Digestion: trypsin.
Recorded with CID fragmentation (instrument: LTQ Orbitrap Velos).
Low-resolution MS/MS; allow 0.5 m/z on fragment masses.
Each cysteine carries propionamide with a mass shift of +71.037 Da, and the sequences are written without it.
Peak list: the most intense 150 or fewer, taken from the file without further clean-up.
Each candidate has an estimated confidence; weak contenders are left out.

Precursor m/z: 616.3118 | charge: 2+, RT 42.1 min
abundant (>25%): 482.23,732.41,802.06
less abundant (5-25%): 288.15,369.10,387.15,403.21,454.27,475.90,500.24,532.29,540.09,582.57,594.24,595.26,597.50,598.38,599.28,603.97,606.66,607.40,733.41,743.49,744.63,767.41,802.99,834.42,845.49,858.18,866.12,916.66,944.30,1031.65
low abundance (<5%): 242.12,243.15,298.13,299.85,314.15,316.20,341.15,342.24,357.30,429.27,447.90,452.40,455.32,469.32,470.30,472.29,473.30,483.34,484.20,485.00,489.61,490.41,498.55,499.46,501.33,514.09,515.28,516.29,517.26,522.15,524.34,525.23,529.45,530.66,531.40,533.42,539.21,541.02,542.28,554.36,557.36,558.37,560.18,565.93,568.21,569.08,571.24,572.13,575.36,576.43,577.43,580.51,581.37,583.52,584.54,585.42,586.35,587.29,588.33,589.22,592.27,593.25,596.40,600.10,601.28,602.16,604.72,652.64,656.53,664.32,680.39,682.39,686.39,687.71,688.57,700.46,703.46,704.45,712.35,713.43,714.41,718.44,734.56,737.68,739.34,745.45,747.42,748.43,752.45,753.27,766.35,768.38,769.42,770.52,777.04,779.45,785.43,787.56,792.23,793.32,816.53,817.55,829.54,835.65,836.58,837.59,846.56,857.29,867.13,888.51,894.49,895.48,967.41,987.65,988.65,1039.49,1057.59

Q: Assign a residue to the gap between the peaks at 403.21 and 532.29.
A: The match is glutamate (E): gap 129.08, residue mass 129.04.

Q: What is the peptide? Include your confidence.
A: EADAILSEDIR, 0.99

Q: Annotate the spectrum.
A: 288.15 [a3 or y2], 298.13 [b3-H2O], 369.10 [b4-H2O], 387.15 [b4], 403.21 [y3], 482.23 [b5-H2O], 483.34 [b5-H2O 13C], 500.24 [b5], 501.33 [b5 13C], 532.29 [y4], 533.42 [y4 13C], 595.26 [b6-H2O], 596.40 [b6-H2O 13C], 601.28 [y5-H2O], 607.40 [precursor-H2O++], 682.39 [b7-H2O], 732.41 [y6], 733.41 [y6 13C], 845.49 [y7], 846.56 [y7 13C], 1039.49 [b10-H2O], 1057.59 [b10]